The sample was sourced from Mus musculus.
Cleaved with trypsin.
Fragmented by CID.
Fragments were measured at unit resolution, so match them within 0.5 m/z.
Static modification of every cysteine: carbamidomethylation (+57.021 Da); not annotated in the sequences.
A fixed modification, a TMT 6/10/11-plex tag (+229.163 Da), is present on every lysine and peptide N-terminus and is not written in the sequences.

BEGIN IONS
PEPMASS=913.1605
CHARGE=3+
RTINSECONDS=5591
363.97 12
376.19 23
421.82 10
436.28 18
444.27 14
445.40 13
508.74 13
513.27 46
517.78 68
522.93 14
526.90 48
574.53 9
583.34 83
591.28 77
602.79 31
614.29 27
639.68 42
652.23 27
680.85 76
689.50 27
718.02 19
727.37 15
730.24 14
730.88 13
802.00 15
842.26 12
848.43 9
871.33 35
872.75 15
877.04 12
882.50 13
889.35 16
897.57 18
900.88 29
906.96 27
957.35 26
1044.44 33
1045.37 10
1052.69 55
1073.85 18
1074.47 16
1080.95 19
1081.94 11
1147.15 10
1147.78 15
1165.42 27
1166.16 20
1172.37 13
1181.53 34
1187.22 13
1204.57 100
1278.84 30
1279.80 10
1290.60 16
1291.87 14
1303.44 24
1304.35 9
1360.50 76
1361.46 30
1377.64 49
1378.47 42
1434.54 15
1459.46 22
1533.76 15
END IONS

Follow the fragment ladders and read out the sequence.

Precursor neutral mass is 2736.460 Da (m/z 913.1605, charge state 3+).

From the C-terminus, the y series, with water plus one proton (19.018) as its origin:
y1 376.19: +357.17 = K(+229.16)
y2 513.27: +137.08 = H
y3 614.29: +101.02 = T
y4 727.37: +113.08 = L/I
y5 842.26: +114.89 = D
y6 957.35: +115.09 = D
y7 1044.44: +87.09 = S
y8 1204.57: +160.13 = C(+57.02)
y9 1303.44: +98.87 = V
y10 1360.50: +57.06 = G
y11 1459.46: +98.96 = V
From the last y ion to the whole peptide (MH+): 1278.01 = a stretch of undetermined residues

Reading the b ions from the N-terminus, with a proton (1.007) as the start:
b2 444.27: +443.26 = maybe D + V, or L/I + T, after taking off the terminal +229.16; order not shown
b3 591.28: +147.01 = F
b 889.35: +298.07 = a stretch of undetermined residues
b 1052.69: +163.34 = Y
b 1165.42: +112.73 = L/I
b 1278.84: +113.42 = L/I
b 1377.64: +98.80 = V
b 1434.54: +56.90 = G
b 1533.76: +99.22 = V

Result: {443.26}F{298.07}YLLVGVCSDDLTHK, incomplete where a mass is shown. Read L as L or I.

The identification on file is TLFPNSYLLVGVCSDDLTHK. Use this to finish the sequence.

443.26: (tmt)-TL, 443.295 by calculation
298.07: PNS, 298.128 by calculation
The whole peptide comes to 2736.456 Da, against 2736.460 measured.

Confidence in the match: firm, 99%
Peaks accounted for:
* 1204.57 = y8
* 583.34 = b8^2
* 591.28 = b3
* 680.85 = y10^2
* 1360.50 = y10
* 1052.69 = b7
* 1377.64 = b10
* 526.90 = b7^2
* 513.27 = y2
* 1378.47 = b10 iso1
* 871.33 = b6-H2O
* 1181.53 = b19^2
* 1044.44 = y7
* 602.79 = y8^2
* 1361.46 = y10 iso1
* 1278.84 = b9
* 614.29 = y3
* 1165.42 = b8
* 652.23 = y9^2
* 689.50 = b10^2
* 957.35 = y6
* 1303.44 = y9
* 376.19 = y1
* 1459.46 = y11
* 718.02 = b11^2
* 1073.85 = y17^2
* 889.35 = b6
* 727.37 = y4
* 1434.54 = b11
* 1533.76 = b12
* 1147.78 = y18^2
* 730.24 = y11^2
* 444.27 = b2
* 522.93 = y7^2
* 842.26 = y5
* 421.82 = y5^2
* 1045.37 = y7 iso1
* 1279.80 = b9 iso1
* 1304.35 = y9 iso1